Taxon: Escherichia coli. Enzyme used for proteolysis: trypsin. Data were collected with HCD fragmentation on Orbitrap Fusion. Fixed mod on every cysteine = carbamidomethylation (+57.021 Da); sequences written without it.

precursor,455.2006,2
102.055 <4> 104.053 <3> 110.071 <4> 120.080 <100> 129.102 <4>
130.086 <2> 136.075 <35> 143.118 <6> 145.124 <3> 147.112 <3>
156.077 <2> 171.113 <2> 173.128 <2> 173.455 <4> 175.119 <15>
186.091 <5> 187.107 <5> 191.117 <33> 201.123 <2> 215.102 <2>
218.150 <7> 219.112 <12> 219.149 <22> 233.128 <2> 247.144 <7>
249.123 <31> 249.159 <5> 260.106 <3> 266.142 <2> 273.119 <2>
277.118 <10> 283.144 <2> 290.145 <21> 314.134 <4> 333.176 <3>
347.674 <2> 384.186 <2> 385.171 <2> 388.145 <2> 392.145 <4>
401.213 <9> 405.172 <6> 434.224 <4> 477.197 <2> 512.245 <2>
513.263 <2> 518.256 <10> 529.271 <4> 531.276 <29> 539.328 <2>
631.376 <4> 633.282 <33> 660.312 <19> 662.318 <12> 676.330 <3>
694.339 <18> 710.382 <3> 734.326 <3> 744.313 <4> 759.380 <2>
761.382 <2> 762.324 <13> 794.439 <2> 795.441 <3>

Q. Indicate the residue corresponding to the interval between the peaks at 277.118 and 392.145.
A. The distance between the peaks is 115.027, which fits the residue mass of aspartate (D), 115.027.

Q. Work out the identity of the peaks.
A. {"120.08": "imm. F", "633.28": "y5", "249.12": "a2", "290.15": "y2", "175.12": "y1", "762.32": "y6", "277.12": "b2", "518.26": "y4", "405.17": "y3", "102.06": "imm. E", "744.31": "y6-H2O", "392.15": "b3", "273.12": "y2-NH3", "388.15": "y3-NH3"}

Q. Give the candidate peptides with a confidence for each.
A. FEDLDDR (almost certain, 99%)

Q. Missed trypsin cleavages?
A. Zero missed sites.

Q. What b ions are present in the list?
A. b2 and b3.

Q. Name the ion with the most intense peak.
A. m/z 120.080 is identified as imm. F, representing the immonium ion of phenylalanine.

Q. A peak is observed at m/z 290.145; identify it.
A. The ion y2 gives the peak at m/z 290.145; it corresponds to the last 2 residues (DR), charge 1+.